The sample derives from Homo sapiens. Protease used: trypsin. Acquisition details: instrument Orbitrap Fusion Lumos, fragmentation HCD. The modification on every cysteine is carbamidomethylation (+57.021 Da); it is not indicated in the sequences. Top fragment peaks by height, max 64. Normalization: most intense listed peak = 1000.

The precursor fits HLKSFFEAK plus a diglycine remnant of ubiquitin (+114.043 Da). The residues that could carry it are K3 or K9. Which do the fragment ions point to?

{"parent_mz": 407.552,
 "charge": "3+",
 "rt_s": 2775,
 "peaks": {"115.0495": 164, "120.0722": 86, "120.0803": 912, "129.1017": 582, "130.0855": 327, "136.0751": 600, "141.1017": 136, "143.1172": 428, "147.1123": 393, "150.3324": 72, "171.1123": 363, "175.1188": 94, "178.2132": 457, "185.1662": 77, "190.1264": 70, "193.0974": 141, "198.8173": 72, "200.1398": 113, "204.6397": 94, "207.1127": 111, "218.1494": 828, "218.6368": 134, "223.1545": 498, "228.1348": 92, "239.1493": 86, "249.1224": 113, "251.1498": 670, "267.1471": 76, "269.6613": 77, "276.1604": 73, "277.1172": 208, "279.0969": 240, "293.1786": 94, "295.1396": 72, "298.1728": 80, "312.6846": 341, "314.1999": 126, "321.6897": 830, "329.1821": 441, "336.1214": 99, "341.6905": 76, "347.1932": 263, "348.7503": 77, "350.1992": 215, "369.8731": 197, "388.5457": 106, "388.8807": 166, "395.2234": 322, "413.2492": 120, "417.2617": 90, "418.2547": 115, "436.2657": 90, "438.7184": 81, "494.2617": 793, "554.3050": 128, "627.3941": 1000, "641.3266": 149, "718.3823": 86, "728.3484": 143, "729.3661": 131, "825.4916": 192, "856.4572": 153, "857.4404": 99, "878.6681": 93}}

Site = K3; peptide = HLK(+114.04)SFFEAK. When tested against y1 at 147.1123, y2 at 218.1494 and y4 at 494.2617, the placement at K3 holds and the placement at K9 does not.

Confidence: firm
Annotated peaks:
m/z 120.0803: Imm-F
m/z 218.1494: y2
m/z 494.2617: y4
m/z 251.1498: b2
m/z 129.1017: y1-H2O
m/z 223.1545: a2
m/z 329.1821: y3-H2O
m/z 147.1123: y1
m/z 130.0855: y1-NH3
m/z 347.1932: y3
m/z 641.3266: y5
m/z 200.1398: y2-H2O